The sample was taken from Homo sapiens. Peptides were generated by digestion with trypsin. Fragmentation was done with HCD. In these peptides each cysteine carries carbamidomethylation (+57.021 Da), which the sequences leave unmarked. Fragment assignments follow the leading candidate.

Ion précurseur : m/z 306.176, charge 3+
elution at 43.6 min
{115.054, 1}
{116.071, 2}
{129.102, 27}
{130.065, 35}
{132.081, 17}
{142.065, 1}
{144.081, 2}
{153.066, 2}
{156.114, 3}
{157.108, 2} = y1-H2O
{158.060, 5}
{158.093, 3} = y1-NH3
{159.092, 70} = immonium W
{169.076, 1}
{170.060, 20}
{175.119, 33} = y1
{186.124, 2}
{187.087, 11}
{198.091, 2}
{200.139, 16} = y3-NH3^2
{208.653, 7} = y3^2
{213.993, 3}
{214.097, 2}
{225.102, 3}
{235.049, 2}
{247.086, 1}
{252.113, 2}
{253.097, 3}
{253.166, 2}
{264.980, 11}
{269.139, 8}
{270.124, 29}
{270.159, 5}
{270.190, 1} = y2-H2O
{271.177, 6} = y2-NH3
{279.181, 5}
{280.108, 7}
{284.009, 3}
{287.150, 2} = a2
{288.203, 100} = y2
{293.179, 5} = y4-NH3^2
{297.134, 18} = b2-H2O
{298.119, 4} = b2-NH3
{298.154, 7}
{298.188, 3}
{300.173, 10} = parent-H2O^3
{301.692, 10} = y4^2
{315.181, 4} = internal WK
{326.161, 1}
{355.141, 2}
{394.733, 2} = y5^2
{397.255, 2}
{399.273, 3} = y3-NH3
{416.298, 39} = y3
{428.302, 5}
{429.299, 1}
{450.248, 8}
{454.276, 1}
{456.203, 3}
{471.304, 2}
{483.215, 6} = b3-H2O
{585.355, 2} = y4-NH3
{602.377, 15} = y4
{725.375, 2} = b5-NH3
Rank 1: QWWKLR [99%]
Chemical formula: C45H65N13O8
Calculated mass: 915.5079 Da
Matched intensity: 59%
Cleavages seen: 5 of 5
Protein match: Epidermal growth factor receptor kinase substrate 8-like protein 2 (EPS8L2, Q9H6S3)
Species: Homo sapiens
Precursor neutral mass: 915.506 Da